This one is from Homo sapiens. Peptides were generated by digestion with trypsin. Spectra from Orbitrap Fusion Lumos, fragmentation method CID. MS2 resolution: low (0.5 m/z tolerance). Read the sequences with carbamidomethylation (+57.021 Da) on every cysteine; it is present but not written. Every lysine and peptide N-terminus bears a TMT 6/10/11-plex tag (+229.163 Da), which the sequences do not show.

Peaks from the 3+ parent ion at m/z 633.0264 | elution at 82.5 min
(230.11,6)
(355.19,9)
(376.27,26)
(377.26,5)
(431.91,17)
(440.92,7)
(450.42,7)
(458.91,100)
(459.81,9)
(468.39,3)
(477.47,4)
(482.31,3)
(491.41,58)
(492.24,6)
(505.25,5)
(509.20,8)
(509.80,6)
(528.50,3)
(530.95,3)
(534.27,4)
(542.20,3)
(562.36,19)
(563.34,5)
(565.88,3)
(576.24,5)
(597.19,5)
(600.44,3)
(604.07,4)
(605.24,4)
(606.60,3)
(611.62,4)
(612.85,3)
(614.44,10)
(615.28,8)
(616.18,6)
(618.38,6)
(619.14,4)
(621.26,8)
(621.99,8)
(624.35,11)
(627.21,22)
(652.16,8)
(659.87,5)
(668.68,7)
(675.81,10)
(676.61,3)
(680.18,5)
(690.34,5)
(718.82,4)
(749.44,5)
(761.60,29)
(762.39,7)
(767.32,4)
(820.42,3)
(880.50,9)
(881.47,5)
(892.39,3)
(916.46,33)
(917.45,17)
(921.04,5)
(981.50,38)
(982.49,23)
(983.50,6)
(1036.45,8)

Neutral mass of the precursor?
Neutral mass: 1896.057 Da; formula: (m/z − 1.00728) × 3.

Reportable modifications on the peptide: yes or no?
No, there is none to report.

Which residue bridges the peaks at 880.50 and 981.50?
That is a gap of 101.00, so it matches threonine (T) (residue mass 101.05).

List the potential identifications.
SSYLSLTPEQWK (firm, 99%)

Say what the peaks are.
376.27: y1; 562.36: y2; 690.34: y3; 916.46: y5; 458.91: y5++; 565.88: y7++; 767.32: b5; 880.50: b6; 981.50: b7; 491.41: b7++; 761.60: b11++; 749.44: b5-H2O; 431.91: b6-H2O++; 627.21: prec-H2O+++; 377.26: y1 13C; 563.34: y2 13C; 881.47: b6 13C; 917.45: y5 13C; 982.49: b7 13C

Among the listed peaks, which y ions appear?
y1, y2, y3, y5 and y7.

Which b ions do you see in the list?
b5, b6, b7 and b11.

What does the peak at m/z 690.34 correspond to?
The peak at m/z 690.34 is assigned to y3, which represents the last 3 residues (QWK), charge 1+.